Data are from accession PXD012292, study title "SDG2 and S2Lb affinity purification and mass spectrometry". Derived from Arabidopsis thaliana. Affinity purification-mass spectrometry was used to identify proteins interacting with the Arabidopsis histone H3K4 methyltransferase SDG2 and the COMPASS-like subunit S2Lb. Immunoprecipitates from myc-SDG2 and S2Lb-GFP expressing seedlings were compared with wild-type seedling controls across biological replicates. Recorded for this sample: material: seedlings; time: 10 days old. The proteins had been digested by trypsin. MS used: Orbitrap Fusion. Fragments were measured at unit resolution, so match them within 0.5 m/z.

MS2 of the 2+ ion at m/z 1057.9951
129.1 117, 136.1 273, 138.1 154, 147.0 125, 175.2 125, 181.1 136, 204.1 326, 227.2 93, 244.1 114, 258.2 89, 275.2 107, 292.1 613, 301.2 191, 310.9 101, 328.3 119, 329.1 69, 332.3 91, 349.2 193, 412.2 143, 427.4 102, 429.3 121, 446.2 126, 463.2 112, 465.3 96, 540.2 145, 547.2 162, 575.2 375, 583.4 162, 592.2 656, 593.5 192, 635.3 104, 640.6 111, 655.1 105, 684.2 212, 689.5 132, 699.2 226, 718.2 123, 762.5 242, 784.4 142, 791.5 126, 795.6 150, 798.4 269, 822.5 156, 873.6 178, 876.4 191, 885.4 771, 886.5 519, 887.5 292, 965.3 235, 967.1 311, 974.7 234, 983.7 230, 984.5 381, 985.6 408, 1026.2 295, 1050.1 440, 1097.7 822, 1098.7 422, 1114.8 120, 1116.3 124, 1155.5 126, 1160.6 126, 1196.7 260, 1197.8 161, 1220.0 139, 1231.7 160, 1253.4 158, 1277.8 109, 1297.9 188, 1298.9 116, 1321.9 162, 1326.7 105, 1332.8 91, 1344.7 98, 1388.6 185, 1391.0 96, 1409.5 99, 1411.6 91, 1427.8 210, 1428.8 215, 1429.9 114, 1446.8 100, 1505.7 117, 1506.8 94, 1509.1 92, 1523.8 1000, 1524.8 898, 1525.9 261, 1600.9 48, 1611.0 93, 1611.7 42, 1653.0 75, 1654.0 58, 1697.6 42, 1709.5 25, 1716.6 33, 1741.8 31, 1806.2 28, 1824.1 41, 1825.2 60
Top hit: YQGNEPETVLVSNTGSYEK (99%)
Elemental formula: C91H139N23O35 | Monoisotopic mass: 2113.9804 Da | Precursor error: -2.2 ppm | Explained intensity: 46% | Backbone bonds with an ion: 13 of 18 | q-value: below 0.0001
Assigned peaks: y1 at 147.0; y5 at 583.4; y7 at 798.4; y8 at 885.4; y9 at 984.5; y10 at 1097.7; y11 at 1196.7; y12 at 1297.9; y14 at 1523.8; y14^2 at 762.5; y15 at 1653.0; y17 at 1824.1; b2 at 292.1; b3 at 349.2; b4 at 463.2; b5 at 592.2; b6 at 689.5; y1-18 at 129.1; y2-18 at 258.2; b2-17 at 275.2; b4-17 at 446.2; b5-17 at 575.2; y8 isotope at 886.5; y10 isotope at 1098.7; y11 isotope at 1197.8; y12 isotope at 1298.9; y14 isotope at 1524.8; y15 isotope at 1654.0